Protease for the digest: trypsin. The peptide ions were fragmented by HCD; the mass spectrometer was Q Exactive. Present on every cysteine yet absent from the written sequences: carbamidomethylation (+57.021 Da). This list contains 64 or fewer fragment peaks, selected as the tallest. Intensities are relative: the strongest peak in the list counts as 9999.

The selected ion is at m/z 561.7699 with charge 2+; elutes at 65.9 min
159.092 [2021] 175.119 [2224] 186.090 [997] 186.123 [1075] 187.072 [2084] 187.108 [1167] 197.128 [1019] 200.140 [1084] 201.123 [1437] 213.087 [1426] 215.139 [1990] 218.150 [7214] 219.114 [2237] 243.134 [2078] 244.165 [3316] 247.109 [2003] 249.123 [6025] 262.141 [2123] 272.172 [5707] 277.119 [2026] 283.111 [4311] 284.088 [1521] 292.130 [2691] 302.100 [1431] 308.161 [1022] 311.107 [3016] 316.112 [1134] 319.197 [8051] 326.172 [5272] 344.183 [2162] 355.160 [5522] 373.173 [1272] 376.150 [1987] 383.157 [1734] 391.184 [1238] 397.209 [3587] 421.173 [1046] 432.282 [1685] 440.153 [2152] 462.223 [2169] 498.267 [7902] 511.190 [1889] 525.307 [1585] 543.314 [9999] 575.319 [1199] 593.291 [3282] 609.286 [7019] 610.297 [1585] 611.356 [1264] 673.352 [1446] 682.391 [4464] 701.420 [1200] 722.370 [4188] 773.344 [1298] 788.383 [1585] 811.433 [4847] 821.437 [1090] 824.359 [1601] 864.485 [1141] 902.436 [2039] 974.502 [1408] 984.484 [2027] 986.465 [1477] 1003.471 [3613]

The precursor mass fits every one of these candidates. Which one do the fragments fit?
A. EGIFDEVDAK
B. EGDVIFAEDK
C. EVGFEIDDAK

Result: B, EGDVIFAEDK. Matched fragment ions of the b and y series: 2 for A, 8 for B and 1 for C.

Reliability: firm
Peak identities:
262.141,y(2)
391.184,y(3)
462.223,y(4)
609.286,y(5)
722.370,y(6)
821.437,y(7)
187.072,b(2)
302.100,b(3)
373.173,y(3)-H2O
284.088,b(3)-H2O
383.157,b(4)-H2O